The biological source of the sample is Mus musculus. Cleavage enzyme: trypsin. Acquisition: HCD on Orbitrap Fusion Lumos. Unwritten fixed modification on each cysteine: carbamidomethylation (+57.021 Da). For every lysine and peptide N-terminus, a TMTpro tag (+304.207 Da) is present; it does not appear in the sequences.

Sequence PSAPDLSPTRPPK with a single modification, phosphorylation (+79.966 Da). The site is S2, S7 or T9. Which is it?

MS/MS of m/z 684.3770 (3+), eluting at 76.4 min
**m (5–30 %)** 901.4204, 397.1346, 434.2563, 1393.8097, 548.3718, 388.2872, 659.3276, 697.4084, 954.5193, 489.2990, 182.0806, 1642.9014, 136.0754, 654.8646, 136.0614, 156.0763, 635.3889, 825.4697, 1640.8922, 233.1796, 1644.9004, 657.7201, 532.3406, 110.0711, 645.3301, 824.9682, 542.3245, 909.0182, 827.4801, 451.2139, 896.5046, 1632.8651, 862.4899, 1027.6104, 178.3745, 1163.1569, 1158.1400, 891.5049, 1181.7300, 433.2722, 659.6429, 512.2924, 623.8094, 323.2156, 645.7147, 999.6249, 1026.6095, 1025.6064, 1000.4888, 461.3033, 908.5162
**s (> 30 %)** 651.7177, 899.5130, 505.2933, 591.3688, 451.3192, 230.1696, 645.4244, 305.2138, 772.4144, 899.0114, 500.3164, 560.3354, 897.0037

PSAPDLS[Phospho]PTRPPK, with S7 as the site. S7 fits y6²⁺ at 500.3164 and y6 at 999.6249; the alternative, T9, fails to. When tested against b2 at 489.2990, b3 at 560.3354 and b5 at 772.4144, the placement at S7 holds and the placement at S2 does not.

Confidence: 0.99
Peak assignments: 651.7177 p-H3PO4³⁺ | 591.3688 y8-H3PO4²⁺ | 451.3192 y1 | 645.4244 y3 | 305.2138 intact tag | 772.4144 b5 | 500.3164 y6²⁺ | 560.3354 b3 | 1393.8097 y10-H3PO4 | 548.3718 y2 | 697.4084 y10-H3PO4²⁺ | 954.5193 b7-H3PO4 | 489.2990 b2 | 654.8646 b10-H3PO4²⁺ | 532.3406 a3 | 542.3245 b3-H2O | 1181.7300 y8-H3PO4 | 323.2156 y3²⁺ | 999.6249 y6 | 461.3033 a2